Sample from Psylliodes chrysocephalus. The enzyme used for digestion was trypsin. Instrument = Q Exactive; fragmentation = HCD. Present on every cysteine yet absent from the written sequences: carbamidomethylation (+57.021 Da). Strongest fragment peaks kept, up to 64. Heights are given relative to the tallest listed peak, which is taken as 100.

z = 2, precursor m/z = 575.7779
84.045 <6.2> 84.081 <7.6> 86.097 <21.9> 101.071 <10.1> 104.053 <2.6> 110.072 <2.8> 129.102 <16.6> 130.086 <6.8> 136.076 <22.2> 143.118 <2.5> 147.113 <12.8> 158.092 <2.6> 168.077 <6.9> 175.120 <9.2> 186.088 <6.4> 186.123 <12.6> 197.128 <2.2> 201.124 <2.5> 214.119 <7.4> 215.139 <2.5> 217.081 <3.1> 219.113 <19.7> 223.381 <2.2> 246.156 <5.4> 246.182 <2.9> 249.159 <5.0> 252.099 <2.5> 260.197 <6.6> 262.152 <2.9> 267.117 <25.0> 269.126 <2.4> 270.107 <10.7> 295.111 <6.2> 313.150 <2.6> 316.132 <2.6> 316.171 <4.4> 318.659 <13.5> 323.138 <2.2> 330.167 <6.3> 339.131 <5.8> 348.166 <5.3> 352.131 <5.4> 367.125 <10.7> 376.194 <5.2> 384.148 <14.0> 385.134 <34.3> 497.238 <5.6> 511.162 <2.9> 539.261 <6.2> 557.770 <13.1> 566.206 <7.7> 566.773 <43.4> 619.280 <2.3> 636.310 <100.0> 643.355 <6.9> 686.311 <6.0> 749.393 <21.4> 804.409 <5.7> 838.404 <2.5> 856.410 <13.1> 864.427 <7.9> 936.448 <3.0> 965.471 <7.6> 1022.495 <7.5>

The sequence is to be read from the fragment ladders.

Precursor m/z 575.7779 at 2+ works out to 1149.541 Da neutral mass.

Reading the y ions from the C-terminus, with water plus a proton (19.018) as the start:
y1 175.120: +156.102 = R
y2 262.152: +87.032 = S
y3 376.194: +114.042 = N
y4 539.261: +163.067 = Y
y5 636.310: +97.049 = P
y6 749.393: +113.083 = L/I
y7 864.427: +115.034 = D
y8 965.471: +101.044 = T
y9 1022.495: +57.024 = G
Last y ion to whole peptide (MH+): 128.05 = Q

QGTDLPYNSR, calculated mass 1149.541 Da, is the peptide that was matched. Telling L from I takes more than these masses.

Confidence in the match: 99%
Annotation: 636.31 y5, 566.77 precursor-H2O++, 385.13 b4-NH3, 136.08 imm Y, 86.10 imm L/I, 749.39 y6, 384.15 b4-H2O, 318.66 y5++, 270.11 b3-NH3, 101.07 a1, 175.12 y1, 864.43 y7, 965.47 y8, 1022.50 y9, 168.08 b2-H2O, 186.09 b2, 330.17 internal-TDL, 539.26 y4, 84.05 imm Q-NH3, 497.24 b5-H2O, 376.19 y3, 217.08 internal-TD, 262.15 y2, 158.09 a2, 269.13 b3-H2O, 619.28 y5-NH3